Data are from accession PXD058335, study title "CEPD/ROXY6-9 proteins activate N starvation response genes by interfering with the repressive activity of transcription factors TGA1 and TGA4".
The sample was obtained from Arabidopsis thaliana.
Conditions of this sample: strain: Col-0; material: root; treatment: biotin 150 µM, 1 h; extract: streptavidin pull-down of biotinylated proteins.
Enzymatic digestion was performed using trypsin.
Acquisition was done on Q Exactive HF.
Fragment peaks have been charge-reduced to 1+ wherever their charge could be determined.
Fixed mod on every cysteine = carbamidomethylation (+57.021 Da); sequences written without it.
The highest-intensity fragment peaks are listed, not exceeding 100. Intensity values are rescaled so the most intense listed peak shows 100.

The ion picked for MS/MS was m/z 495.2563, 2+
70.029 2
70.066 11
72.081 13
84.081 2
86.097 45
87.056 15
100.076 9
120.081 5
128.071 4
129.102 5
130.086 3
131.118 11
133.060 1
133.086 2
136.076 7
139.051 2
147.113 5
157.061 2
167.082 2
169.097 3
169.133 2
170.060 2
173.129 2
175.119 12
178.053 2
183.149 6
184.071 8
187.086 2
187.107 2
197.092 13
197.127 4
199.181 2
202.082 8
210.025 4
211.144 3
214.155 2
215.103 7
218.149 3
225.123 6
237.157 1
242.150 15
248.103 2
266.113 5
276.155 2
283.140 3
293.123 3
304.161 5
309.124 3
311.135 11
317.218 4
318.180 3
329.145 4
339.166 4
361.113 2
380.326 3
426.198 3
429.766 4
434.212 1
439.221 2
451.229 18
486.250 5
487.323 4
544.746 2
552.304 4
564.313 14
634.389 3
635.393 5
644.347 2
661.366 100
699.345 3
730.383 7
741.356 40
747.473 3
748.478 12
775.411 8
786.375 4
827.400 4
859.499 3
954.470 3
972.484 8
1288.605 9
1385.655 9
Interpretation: [+27.9949]-VSNPLFER
ID confidence: strong, 85%
Other contenders: none in contention
Monoisotopic mass: 988.4978 Da
Error: +0.3 ppm
Explained intensity: 56%
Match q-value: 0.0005
Residues whose order the peaks leave open: none
Explained peaks: 70.066 (P immonium) | 72.081 (V immonium) | 86.097 (L/I immonium) | 87.056 (N immonium) | 100.076 (a1) | 120.081 (F immonium) | 128.071 (b1) | 175.119 (y1) | 183.149 (internal PL-28) | 184.071 (internal SN-18) | 187.107 (a2) | 197.092 (b2-18) | 202.082 (internal SN) | 211.144 (internal PL) | 215.103 (b2) | 304.161 (y2) | 311.135 (b3-18) | 329.145 (b3) | 426.198 (b4) | 451.229 (y3) | 486.250 (prec-18^2) | 564.313 (y4) | 661.366 (y5) | 775.411 (y6)